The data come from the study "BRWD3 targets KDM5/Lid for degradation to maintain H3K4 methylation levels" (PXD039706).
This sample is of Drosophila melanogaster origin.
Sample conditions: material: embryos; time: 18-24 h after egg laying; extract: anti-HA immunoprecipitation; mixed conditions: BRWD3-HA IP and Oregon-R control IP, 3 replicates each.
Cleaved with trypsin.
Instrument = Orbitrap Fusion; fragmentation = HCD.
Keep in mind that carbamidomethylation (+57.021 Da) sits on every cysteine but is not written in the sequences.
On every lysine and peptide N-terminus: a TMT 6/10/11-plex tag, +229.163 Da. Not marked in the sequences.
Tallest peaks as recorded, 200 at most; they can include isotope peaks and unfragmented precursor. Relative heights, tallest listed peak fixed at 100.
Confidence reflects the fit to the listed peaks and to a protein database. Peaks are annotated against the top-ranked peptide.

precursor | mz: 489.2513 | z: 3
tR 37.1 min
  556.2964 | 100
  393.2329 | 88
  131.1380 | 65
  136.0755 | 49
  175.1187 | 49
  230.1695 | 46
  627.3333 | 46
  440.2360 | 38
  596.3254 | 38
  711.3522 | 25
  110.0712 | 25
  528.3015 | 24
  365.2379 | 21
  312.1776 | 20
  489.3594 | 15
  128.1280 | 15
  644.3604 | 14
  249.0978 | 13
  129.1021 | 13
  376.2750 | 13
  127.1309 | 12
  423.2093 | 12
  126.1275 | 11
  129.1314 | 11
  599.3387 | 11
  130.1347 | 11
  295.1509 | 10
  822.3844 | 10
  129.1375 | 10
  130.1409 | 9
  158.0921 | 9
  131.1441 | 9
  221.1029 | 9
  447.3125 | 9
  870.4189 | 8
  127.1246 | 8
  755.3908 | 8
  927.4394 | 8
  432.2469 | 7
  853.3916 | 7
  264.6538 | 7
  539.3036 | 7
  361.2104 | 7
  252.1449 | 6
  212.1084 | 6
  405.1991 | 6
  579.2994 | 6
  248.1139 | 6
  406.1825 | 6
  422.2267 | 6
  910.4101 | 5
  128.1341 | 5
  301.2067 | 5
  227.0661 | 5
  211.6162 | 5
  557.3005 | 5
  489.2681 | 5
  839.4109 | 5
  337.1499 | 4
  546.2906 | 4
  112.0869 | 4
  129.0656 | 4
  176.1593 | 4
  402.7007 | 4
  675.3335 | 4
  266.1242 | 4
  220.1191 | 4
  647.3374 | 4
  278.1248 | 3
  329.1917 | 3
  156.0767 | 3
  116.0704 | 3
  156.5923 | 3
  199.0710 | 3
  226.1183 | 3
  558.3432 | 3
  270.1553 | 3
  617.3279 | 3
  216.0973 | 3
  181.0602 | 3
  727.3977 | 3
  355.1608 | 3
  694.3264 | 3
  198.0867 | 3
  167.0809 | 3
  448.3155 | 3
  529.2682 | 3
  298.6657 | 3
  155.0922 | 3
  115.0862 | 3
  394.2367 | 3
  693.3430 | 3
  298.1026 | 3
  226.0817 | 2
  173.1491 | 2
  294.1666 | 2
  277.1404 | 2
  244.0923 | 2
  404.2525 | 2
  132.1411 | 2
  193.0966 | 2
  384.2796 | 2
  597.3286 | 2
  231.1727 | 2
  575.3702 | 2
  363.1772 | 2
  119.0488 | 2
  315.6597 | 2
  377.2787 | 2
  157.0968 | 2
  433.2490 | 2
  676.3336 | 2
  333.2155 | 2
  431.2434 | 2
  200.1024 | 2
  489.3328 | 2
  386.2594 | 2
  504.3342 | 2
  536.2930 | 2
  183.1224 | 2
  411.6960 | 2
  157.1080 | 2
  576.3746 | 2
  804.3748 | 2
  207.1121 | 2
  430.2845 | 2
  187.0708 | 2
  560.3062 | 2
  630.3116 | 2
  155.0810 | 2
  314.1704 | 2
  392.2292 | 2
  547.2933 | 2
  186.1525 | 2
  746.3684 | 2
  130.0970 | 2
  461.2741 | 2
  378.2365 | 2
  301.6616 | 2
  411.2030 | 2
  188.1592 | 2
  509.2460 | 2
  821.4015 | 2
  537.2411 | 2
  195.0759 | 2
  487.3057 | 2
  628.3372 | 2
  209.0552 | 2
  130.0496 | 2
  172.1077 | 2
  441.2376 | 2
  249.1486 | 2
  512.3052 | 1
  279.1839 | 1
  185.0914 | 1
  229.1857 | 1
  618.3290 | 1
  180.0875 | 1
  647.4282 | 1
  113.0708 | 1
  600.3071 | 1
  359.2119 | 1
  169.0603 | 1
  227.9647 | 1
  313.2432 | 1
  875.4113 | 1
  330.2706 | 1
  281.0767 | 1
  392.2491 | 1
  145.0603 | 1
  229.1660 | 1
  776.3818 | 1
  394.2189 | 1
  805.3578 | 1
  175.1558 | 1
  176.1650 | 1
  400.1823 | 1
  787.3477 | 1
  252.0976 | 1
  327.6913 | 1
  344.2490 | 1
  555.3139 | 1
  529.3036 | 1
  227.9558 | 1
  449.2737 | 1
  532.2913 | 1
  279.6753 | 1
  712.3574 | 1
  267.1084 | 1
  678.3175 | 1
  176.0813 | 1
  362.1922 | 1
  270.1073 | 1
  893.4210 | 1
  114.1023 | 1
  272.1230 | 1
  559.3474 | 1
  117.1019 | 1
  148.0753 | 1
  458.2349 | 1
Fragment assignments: y1 (175.12), y2 (312.18), y2^2 (156.59), y3 (440.24), y4 (539.30), y4^2 (270.16), y5 (596.33), y5^2 (298.67), y6 (711.35), y7 (839.41), b1 (393.23), b2 (556.30), b3 (627.33), b4 (755.39), b5 (870.42), b6 (927.44), y1-H2O (157.11), y1-NH3 (158.09), y2-H2O (294.17), y2-NH3 (295.15), y3-H2O (422.23), y3-NH3 (423.21), y3-NH3^2 (212.11), y5-NH3 (579.30), y6-H2O (693.34), y6-NH3 (694.33), y7-H2O (821.40), y7-NH3 (822.38), y7-H2O^2 (411.20), y7-NH3^2 (411.70), y8-NH3 (893.42), b5-NH3 (853.39), b6-NH3 (910.41), a1 (365.24), a2 (528.30), a3 (599.34), a4 (727.40), int(GV-CO) (129.10), int(GV) (157.10), int(AQ-CO) (172.11), int(AQ) (200.10), int(QD-CO) (216.10), int(QD) (244.09), int(QH) (266.12), int(DGV) (272.12), int(QDGV) (400.18), immonium H (110.07), immonium R-NH3 (112.09), immonium Y (136.08), cleaved tag (230.17), reporter (126.13), reporter (127.12), reporter (127.13), reporter (128.13), reporter (128.13), reporter (129.13), reporter (129.14), reporter (130.13), reporter (130.14), reporter (131.14), reporter (131.14), reporter+i (132.14), cleaved tag+i (231.17), b1+i (394.24), y3+i (441.24), a2+i (529.30), b2+i (557.30), y5+i (597.33), b3+i (628.34), y6+i (712.36)
Suggested sequence: YYAQDGVQHR, firm, 99%
Modifications: only the fixed ones | Elemental formula: C62[13C]4H97N18[15N]O19 | From protein: Protein ELYS homolog (Elys, Q9VWE6) | Residues the ladder does not order: none